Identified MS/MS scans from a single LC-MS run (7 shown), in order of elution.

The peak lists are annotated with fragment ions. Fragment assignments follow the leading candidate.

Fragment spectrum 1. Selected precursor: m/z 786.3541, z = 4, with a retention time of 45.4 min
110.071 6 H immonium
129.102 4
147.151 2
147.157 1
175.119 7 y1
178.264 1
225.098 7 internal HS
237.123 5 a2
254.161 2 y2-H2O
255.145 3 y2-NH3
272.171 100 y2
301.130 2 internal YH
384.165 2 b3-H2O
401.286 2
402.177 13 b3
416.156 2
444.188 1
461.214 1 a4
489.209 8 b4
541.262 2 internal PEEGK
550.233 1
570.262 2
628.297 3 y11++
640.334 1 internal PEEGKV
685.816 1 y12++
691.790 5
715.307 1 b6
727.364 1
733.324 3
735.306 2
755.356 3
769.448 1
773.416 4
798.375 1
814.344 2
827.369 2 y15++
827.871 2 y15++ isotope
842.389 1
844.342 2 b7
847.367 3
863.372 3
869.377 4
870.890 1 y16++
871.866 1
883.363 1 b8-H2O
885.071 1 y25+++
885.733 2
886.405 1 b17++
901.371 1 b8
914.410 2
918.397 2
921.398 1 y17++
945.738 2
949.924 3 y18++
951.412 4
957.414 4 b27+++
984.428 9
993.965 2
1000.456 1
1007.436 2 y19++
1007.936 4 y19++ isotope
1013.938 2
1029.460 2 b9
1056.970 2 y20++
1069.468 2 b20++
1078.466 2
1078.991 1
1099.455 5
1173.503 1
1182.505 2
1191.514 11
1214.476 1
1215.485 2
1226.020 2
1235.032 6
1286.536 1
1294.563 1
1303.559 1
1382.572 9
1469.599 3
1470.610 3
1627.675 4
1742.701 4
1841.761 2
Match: TYHSPEEGKVDGTSPADDHNYGGSRPDPR picked at isotope +1, 0.99
Elemental formula: C131H193N41O50 | Theoretical neutral mass: 3140.3820 Da | From protein: MAP-homologous protein 1 (MHP1, P43638) | Location: 242-270 | Organism: Saccharomyces cerevisiae | Measured neutral mass: 3141.387 Da (M+1 peak) | Order taken from the database: T1-H3, P5-E6, P15-D17, H19-N20, Y21-D27

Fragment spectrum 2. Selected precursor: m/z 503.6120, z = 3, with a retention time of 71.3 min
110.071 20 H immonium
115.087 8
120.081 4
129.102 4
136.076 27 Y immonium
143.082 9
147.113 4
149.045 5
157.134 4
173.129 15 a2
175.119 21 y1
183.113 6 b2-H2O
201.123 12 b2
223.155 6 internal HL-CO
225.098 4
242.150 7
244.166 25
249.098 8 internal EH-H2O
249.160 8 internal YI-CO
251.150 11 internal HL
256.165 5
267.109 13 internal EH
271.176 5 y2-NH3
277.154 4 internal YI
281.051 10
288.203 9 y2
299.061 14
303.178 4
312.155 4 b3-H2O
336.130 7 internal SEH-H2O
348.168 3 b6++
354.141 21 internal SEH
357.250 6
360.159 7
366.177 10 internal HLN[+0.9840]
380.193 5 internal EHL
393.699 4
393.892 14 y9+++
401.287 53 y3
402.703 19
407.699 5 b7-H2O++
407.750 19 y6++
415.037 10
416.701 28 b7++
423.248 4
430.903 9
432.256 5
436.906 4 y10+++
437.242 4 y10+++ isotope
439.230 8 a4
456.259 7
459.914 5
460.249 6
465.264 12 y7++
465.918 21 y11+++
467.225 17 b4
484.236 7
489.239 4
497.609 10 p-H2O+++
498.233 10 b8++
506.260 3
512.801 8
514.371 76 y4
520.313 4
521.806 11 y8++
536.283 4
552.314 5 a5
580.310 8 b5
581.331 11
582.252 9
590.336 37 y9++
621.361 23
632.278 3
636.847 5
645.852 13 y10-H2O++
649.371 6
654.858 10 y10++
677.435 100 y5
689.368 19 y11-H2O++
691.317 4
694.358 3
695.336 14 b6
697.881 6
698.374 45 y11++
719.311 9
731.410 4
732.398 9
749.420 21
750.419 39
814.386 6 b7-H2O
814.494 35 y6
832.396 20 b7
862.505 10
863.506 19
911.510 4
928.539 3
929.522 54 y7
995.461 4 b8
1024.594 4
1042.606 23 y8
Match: LSEHLN[+0.9840]HYILLR, 0.99
Elemental formula: C69H109N19O19 | Theoretical neutral mass: 1507.8147 Da | From protein: Condensin complex subunit 3 (YCG1, Q06680) | Location: 388-399 | Organism: Saccharomyces cerevisiae | Measured neutral mass: 1507.814 Da | Order taken from the database: none

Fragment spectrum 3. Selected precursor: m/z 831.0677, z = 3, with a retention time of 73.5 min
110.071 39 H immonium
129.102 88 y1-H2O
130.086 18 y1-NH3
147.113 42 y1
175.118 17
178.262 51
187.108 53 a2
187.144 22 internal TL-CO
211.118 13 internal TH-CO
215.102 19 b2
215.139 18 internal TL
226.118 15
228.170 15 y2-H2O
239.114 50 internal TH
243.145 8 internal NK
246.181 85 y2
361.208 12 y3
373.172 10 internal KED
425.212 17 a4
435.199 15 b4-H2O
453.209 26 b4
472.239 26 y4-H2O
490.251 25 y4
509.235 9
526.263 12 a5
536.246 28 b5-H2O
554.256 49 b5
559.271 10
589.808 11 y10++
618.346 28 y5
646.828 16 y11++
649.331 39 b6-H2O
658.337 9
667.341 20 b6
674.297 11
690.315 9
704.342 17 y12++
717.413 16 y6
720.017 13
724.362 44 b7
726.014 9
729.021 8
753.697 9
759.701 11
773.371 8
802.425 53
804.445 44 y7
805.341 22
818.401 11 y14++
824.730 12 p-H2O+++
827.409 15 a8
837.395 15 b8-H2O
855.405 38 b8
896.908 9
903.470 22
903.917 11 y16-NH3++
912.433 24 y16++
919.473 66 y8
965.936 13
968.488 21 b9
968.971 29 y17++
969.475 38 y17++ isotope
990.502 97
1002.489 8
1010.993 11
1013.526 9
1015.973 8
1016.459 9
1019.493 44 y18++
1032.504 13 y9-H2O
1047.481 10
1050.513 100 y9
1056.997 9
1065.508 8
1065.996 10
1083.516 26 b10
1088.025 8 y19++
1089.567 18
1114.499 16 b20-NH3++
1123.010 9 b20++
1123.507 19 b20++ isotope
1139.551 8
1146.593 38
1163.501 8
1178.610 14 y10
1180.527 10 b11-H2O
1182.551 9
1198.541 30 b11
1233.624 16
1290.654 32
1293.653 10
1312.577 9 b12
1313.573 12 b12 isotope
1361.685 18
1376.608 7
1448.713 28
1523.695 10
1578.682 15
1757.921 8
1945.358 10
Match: DVTHTLGMLDDNKMDSVKEDVK picked at isotope +1, 0.99
Elemental formula: C103H172N28O39S2 | Theoretical neutral mass: 2489.1778 Da | From protein: Structural maintenance of chromosomes protein 4 (SMC4, Q12267) | Location: 1121-1142 | Organism: Saccharomyces cerevisiae | Measured neutral mass: 2490.181 Da (M+1 peak) | Order taken from the database: D1-V2

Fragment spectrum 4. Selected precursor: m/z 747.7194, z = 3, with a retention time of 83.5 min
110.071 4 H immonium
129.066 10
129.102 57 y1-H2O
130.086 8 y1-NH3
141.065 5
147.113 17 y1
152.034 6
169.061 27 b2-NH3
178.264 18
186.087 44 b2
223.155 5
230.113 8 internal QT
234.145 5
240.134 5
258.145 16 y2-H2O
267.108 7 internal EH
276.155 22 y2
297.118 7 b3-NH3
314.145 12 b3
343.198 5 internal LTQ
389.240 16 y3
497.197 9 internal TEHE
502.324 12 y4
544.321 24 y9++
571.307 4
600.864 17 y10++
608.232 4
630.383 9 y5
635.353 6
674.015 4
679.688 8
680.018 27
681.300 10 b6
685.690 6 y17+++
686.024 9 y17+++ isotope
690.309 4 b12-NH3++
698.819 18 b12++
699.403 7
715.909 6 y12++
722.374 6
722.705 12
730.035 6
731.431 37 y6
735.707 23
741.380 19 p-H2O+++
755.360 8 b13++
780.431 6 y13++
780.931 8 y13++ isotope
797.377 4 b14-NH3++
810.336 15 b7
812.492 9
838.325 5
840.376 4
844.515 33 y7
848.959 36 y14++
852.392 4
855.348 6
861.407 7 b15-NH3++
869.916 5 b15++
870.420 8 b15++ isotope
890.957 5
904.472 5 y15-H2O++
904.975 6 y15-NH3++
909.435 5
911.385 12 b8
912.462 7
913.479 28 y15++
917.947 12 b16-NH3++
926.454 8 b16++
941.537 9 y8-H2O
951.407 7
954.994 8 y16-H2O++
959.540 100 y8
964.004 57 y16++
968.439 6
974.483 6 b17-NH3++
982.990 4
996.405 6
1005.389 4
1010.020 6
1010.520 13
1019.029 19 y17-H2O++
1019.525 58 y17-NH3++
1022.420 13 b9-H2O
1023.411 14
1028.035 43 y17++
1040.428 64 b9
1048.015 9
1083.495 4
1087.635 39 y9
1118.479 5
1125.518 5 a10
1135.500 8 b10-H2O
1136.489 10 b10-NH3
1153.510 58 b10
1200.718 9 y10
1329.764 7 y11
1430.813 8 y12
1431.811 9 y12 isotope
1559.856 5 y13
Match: GQQTEHETEIKDLTQLLEK picked at isotope +1, 0.99
Elemental formula: C95H158N26O36 | Theoretical neutral mass: 2239.1332 Da | From protein: Structural maintenance of chromosomes protein 4 (SMC4, Q12267) | Location: 510-528 | Organism: Saccharomyces cerevisiae | Measured neutral mass: 2240.136 Da (M+1 peak) | Order taken from the database: G1-Q2

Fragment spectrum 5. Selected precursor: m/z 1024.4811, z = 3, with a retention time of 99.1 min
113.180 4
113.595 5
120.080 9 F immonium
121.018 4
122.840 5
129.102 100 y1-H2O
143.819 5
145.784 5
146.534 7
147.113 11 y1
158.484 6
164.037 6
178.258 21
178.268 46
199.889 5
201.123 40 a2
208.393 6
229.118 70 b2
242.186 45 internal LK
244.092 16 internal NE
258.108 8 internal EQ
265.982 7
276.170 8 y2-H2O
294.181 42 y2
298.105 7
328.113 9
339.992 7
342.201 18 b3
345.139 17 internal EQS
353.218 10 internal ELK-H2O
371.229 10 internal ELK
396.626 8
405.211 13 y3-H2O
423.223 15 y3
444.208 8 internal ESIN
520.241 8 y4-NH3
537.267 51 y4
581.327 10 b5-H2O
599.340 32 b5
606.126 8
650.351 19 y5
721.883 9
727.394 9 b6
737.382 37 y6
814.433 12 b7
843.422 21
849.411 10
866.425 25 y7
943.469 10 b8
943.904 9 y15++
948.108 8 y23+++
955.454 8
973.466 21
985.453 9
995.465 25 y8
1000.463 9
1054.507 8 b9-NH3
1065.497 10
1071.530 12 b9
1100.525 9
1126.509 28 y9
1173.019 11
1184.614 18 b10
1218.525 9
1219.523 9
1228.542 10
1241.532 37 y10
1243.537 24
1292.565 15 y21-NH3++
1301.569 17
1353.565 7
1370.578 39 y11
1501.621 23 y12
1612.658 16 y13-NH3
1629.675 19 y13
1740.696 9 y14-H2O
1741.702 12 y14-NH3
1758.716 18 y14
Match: VELKEQSEQLKEQMEDMEESINEFK picked at isotope +1, 0.99
Elemental formula: C129H208N32O50S2 | Theoretical neutral mass: 3069.4158 Da | From protein: Structural maintenance of chromosomes protein 4 (SMC4, Q12267) | Location: 1059-1083 | Organism: Saccharomyces cerevisiae | Measured neutral mass: 3070.421 Da (M+1 peak) | Order taken from the database: V1-E2, K4-E5

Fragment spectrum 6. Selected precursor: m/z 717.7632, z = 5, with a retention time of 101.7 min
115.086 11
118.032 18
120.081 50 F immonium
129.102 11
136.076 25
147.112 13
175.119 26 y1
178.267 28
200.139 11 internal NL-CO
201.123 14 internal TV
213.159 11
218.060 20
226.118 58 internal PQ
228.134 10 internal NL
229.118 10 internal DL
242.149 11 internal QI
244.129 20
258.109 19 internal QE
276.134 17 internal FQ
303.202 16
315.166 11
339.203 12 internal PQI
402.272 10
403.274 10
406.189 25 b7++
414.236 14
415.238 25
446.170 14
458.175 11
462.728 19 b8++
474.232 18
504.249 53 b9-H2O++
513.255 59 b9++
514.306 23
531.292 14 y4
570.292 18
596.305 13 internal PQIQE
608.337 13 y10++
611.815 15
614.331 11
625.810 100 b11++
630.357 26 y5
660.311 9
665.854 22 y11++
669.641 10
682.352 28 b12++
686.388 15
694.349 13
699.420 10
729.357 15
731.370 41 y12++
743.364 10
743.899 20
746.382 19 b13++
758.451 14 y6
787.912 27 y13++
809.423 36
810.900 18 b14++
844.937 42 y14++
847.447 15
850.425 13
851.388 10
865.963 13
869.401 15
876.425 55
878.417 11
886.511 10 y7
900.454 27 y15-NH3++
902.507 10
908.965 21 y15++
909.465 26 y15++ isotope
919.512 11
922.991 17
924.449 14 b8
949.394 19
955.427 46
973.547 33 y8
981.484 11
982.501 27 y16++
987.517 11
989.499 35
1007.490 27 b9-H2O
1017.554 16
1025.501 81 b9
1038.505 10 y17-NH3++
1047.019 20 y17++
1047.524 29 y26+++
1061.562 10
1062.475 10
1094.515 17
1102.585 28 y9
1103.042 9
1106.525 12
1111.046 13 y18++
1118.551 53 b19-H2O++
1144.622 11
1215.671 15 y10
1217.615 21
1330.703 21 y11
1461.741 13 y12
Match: RTVSHDDLTPQIQEFQNLMDLESQKVENIR picked at isotope +1, 0.99
Elemental formula: C152H247N45O53S | Theoretical neutral mass: 3582.7737 Da | From protein: Shugoshin (SGO1, Q08490) | Location: 15-44 | Organism: Saccharomyces cerevisiae | Measured neutral mass: 3583.780 Da (M+1 peak) | Order taken from the database: R1-S4, H5-D7, P10-Q11, E27-I29

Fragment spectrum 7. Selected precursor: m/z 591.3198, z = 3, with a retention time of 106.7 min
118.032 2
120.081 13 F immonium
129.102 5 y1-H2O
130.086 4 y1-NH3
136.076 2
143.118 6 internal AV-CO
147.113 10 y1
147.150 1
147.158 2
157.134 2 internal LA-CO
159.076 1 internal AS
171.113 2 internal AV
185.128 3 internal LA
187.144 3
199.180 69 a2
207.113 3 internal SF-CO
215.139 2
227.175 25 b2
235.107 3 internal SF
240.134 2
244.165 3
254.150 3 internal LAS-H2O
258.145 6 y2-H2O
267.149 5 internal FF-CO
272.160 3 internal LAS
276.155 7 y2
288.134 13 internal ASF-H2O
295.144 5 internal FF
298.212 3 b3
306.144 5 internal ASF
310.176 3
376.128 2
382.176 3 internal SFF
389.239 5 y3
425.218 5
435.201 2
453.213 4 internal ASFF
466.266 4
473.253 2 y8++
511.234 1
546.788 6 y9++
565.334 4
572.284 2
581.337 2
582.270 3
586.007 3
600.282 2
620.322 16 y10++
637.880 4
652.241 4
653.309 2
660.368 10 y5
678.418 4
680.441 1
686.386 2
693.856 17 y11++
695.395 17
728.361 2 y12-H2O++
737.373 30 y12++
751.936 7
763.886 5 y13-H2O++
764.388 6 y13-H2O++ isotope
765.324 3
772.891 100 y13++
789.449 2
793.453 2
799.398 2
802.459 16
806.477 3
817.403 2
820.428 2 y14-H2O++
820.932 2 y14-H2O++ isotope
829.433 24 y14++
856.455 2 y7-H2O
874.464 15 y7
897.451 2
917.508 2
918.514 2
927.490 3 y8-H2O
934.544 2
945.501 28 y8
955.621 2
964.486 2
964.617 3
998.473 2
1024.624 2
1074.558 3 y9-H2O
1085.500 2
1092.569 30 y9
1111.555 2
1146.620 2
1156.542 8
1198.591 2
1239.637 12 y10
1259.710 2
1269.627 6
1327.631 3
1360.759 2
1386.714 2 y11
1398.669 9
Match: LLASFFFAVDRDIEK picked at isotope +1, 0.99
Elemental formula: C84H127N19O23 | Theoretical neutral mass: 1769.9352 Da | From protein: Glycerophosphocholine phosphodiesterase GDE1 (GDE1, Q02979) | Location: 76-90 | Organism: Saccharomyces cerevisiae | Measured neutral mass: 1770.938 Da (M+1 peak) | Order taken from the database: V9-D10, R11-D12

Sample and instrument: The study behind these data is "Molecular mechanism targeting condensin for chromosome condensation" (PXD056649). Biological source: Saccharomyces cerevisiae. Purified proteins crosslinked with BS3 (or EDC/NHS), resolved by SDS-PAGE, bands reduced, alkylated, digested with GluC plus trypsin or trypsin only; EASY-Spray 50 cm C18 nanoLC, Orbitrap Fusion Lumos, high/high MS and MS2 in Orbitrap. Conditions of this sample: material: recombinant full-length Sgo1 with condensin holo-complex; treatment: BS3 crosslinking; extract: gel band, GluC then trypsin digest. Digestion of the proteins employed trypsin. The mass spectrometer was Orbitrap Fusion Lumos.